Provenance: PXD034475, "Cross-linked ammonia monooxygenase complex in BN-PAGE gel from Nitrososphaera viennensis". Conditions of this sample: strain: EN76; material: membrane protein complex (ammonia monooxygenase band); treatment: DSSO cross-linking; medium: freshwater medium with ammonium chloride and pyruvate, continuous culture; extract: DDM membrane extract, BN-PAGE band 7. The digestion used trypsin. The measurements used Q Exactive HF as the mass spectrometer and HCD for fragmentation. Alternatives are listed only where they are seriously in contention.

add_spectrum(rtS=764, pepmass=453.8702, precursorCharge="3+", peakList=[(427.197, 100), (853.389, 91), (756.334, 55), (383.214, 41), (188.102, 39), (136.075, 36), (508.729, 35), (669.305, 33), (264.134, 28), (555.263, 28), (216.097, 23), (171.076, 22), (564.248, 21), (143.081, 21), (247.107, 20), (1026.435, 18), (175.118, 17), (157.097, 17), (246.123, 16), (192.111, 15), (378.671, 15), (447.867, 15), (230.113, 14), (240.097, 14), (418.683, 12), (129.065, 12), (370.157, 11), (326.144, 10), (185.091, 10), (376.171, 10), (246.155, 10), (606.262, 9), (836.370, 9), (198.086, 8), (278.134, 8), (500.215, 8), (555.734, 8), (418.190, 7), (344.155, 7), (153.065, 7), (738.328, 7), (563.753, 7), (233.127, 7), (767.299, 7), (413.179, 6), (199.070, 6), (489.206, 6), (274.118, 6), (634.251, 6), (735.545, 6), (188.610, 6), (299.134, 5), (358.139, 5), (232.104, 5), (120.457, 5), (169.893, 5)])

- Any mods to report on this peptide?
  No modifications to list.

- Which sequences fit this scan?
  1. NTQYPSNGDHAR, probability 99%

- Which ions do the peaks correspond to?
  427.20 (y8²⁺); 853.39 (y8); 756.33 (y7); 383.21 (y3); 188.10 (a2); 136.08 (Y immonium); 508.73 (y9²⁺); 669.31 (y6); 555.26 (y5); 216.10 (b2); 564.25 (y10-NH3²⁺); 175.12 (y1); 157.10 (int PS-CO); 192.11 (y3²⁺); 378.67 (y7²⁺); 447.87 (precursor-H2O³⁺); 230.11 (int TQ); 418.68 (y8-NH3²⁺); 370.16 (y7-NH3²⁺); 326.14 (b3-H2O); 185.09 (int PS); 246.16 (y2); 198.09 (b2-H2O); 278.13 (y5²⁺); 500.22 (y9-NH3²⁺); 418.19 (y8-H2O²⁺); 344.16 (b3); 738.33 (y7-H2O); 563.75 (y10-H2O²⁺); 199.07 (b2-NH3); 489.21 (b4-H2O); 299.13 (int PSN)

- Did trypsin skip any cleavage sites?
  None were missed.

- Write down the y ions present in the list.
  y1, y2, y3, y5, y6, y7, y8 and y9.

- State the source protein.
  Uncharacterized protein (NVIE_023940, A0A060HNA3), residues 327 to 338.

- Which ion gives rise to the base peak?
  The m/z 427.197 peak is y8²⁺, meaning the last 8 residues (PSNGDHAR), charge 2+.